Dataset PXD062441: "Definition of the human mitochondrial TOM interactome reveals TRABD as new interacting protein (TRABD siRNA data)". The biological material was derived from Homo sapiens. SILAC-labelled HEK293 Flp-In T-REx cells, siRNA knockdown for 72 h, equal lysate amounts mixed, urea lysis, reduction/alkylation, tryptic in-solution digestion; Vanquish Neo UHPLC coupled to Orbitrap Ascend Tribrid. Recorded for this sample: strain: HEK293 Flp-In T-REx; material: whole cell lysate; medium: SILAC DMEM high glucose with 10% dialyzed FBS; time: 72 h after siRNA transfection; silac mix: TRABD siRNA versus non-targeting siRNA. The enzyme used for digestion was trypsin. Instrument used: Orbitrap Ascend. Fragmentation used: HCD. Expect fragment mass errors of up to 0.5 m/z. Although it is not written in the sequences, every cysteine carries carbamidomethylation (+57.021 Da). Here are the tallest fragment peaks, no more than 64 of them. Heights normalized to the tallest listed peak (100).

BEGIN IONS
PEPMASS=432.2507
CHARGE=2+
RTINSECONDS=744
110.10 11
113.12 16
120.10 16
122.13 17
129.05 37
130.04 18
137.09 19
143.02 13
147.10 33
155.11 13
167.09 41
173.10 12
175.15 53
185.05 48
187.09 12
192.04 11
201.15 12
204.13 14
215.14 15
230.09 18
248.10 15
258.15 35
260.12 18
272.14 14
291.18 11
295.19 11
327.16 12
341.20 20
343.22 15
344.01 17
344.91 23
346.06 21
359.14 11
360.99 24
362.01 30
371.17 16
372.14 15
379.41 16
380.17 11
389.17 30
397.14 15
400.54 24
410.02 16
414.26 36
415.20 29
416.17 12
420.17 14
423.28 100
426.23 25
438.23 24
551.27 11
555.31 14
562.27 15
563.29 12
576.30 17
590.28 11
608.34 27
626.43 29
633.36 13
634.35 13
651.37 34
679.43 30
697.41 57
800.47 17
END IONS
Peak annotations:
y1	185.05
y4	426.23
y5	555.31
y6	626.43
y7	697.41
b4	438.23
b5	551.27
b6	608.34
b7	679.43
y1-H2O	167.09
y3-H2O	295.19
b3-H2O	291.18
b6-H2O	590.28
prec-H2O²⁺	423.28
Possible peptides:
1. R(+10.01)AAELGAR(+10.01) - high
Modifications: a heavy SILAC label on R1 and a heavy SILAC label on R8
Formula: C22[13C]12H62N6[15N]8O11
Monoisotopic mass: 862.4888 Da
Mass error: -2.2 ppm
Matched intensity: 32%
Bonds covered: 7 of 7
From protein: Glutathione reductase, mitochondrial (GSR, P00390)
Residues: 82-89
Protein's organism: Homo sapiens
Observed mass: 862.487 Da
Order taken from the database: none